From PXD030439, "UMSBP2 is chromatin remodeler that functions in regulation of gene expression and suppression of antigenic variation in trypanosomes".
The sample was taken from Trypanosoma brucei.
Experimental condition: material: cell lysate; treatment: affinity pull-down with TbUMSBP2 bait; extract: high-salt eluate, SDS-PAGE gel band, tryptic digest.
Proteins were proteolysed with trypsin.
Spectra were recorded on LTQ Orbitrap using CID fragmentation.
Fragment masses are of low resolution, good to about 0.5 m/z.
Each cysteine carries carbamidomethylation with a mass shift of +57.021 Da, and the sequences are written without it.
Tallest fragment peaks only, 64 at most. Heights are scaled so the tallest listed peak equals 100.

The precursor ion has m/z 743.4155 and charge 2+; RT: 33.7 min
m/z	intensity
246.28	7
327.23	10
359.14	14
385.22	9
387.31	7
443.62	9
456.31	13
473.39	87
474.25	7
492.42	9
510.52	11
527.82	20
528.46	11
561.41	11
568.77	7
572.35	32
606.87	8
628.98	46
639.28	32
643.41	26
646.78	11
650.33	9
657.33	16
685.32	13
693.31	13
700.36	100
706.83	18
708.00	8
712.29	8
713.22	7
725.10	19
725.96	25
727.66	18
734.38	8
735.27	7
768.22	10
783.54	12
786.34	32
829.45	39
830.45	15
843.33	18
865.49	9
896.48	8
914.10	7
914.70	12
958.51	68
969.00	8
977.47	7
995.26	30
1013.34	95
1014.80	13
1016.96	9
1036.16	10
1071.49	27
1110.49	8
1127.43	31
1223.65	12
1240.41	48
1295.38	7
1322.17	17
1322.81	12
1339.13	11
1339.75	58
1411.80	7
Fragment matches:
* 246.28 = y2
* 359.14 = y3
* 387.31 = a4
* 456.31 = y4-NH3
* 473.39 = y4
* 474.25 = y4 13C
* 528.46 = b5
* 572.35 = y5
* 639.28 = b6-H2O
* 643.41 = y6
* 657.33 = b6
* 700.36 = y7
* 734.38 = prec-H2O++
* 768.22 = b7-H2O
* 786.34 = b7
* 829.45 = y8
* 830.45 = y8 13C
* 843.33 = b8
* 896.48 = b9-H2O
* 958.51 = y9
* 1013.34 = b10
* 1071.49 = y10
* 1110.49 = b11-NH3
* 1127.43 = b11
* 1223.65 = b12-NH3
* 1240.41 = b12
* 1339.75 = b13
Interpretation: ATEILEEGAVNLVK
Certainty: very high, 99%
Modified residues: none | Formula: C65H112N16O23 | Share of listed intensity explained: 64% | Backbone bonds with an ion: 10 of 13 | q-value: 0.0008 | Protein match: Methyltransferase (Tb10.6k15.3820, Q4FKJ2) | Taxon: Trypanosoma brucei | Observed mass: 1484.816 Da